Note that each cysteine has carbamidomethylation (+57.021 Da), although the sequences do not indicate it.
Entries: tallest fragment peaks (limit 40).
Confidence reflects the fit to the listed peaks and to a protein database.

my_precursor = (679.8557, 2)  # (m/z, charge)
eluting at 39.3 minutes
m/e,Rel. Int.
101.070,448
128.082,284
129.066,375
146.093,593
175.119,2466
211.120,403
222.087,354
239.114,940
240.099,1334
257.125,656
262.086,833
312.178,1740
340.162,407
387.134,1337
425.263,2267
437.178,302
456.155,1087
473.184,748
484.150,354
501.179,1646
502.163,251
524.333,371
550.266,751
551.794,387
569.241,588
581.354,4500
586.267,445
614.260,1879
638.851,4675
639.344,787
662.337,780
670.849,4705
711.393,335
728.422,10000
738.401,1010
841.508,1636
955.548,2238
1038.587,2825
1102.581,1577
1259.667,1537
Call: QQM(ox)NIFGVIHR
Assignment confidence: 0.99
Close rivals: none
Modified residues: oxidation on M3; Calculated monoisotopic mass: 1357.6925 Da; Explained intensity: 74%; Bond coverage: 9 of 10; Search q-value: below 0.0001; Protein match: Alpha-1,4 glucan phosphorylase (SMACR_09126, A0A8S8ZGG3); Residues: 628-638; Organism: Sordaria macrospora; Neutral mass: 1357.697 Da; Order taken from the database: none
Matched peaks:
| m/z | ion |
|---|---|
| 175.119 | y1 |
| 312.178 | y2 |
| 425.263 | y3 |
| 524.333 | y4 |
| 581.354 | y5 |
| 728.422 | y6 |
| 841.508 | y7 |
| 955.548 | y8 |
| 1102.581 | y9 |
| 551.794 | y9++ |
| 257.125 | b2 |
| 711.393 | y6-NH3 |
| 1038.587 | y9-CH4SO |
| 239.114 | b2-H2O |
| 240.099 | b2-NH3 |
| 340.162 | b3-CH4SO |
| 387.134 | b3-NH3 |
| 501.179 | b4-NH3 |
| 614.260 | b5-NH3 |
| 101.070 | a1 |
| 670.849 | parent-H2O++ |
| 262.086 | internal M(ox)N |

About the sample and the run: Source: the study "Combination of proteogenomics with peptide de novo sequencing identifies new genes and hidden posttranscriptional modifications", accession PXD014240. Species sampled: Sordaria macrospora. Conditions of this sample: strain: R19027 (wild type); genotype: wild type; genome: PRJNA391581; material: mycelium; time: 7 days; medium: BMM liquid medium; method: trypsin digestion, pH 8. The digest was prepared with trypsin.